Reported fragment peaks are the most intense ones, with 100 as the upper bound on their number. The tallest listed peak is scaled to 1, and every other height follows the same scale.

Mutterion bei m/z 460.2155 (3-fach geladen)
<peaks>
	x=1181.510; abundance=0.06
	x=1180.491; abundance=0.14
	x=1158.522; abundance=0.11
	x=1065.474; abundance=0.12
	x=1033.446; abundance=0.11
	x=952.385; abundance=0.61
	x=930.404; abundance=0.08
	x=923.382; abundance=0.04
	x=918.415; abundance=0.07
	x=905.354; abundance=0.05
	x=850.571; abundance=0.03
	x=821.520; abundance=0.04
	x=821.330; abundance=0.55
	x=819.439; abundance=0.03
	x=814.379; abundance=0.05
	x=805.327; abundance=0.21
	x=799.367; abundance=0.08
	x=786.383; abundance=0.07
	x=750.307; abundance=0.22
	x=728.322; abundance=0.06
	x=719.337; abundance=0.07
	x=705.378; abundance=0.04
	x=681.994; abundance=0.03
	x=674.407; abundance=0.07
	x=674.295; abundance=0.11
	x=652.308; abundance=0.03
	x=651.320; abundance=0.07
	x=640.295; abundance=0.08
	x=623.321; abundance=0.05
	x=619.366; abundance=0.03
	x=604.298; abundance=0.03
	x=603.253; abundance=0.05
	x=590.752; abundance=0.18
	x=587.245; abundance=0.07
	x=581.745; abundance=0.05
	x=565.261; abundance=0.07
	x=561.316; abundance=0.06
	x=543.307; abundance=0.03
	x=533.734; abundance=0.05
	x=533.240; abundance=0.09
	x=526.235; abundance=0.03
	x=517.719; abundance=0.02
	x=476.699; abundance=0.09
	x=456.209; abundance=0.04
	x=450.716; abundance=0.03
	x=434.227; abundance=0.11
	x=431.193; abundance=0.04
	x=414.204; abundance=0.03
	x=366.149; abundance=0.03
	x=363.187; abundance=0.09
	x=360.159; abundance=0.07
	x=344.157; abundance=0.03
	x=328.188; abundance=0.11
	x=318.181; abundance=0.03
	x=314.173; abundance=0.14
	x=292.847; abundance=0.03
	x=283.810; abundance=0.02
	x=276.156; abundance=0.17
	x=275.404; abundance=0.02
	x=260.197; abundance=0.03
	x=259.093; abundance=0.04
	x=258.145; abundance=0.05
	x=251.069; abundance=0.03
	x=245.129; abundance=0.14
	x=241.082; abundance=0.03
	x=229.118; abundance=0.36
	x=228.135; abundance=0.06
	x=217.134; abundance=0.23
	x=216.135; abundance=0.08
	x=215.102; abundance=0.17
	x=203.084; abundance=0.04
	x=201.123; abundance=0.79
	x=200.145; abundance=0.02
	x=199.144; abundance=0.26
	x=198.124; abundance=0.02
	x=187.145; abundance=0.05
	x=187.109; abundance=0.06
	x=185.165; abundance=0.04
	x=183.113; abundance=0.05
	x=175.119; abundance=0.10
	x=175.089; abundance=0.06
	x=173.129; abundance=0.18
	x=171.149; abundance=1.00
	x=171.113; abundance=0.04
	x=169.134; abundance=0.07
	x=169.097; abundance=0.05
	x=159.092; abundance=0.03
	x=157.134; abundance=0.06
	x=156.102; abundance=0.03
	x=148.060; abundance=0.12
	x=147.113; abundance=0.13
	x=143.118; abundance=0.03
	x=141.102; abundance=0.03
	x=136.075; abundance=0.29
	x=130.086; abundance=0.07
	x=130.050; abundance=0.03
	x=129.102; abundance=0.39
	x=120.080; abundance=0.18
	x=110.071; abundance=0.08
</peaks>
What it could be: no reliable match
Neutral mass: 1377.625 Da

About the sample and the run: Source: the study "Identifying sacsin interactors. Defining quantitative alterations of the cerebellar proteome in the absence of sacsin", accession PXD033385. Organisms in this study: Homo sapiens and Mus musculus. The sample: strain: C57BL/6; material: cerebellum; genotype: wild type; extract: whole tissue lysate (8 M urea); method: Orbitrap Exploris 480. For digestion, trypsin was used. The technique used to fragment the peptides was HCD.